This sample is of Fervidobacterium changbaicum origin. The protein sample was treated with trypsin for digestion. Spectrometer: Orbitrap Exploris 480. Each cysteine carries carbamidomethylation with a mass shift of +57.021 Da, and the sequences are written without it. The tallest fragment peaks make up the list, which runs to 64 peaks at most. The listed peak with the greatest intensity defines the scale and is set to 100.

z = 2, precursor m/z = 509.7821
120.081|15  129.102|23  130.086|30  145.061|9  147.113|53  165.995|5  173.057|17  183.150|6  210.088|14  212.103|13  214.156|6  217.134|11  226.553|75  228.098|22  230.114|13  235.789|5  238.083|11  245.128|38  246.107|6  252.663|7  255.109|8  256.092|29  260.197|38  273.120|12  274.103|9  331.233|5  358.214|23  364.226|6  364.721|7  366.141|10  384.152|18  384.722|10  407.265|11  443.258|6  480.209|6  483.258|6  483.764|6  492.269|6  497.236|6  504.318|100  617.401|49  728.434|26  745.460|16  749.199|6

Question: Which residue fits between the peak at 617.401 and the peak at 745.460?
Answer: The gap comes to 128.059. The residue that fits is glutamine (Q), residue mass 128.059.

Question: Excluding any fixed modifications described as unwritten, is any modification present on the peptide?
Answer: No, none to report.

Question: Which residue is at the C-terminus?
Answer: Lysine (K)

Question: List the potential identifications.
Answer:
1) DGTQLPFLK (0.99)

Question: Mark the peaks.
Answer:
120.08	Imm-F
129.10	y1-H2O
130.09	y1-NH3
145.06	a2
147.11	y1
173.06	b2
212.10	TQ-H2O internal
217.13	PF-CO internal
230.11	TQ internal
245.13	PF internal
246.11	a3
252.66	y4(2+)
256.09	b3-H2O
260.20	y2
274.10	b3
358.21	LPF internal
364.72	y6-NH3(2+)
384.15	b4-H2O
407.27	y3
443.26	y8-H2O(2+)
497.24	b5-H2O
504.32	y4
617.40	y5
728.43	y6-NH3
745.46	y6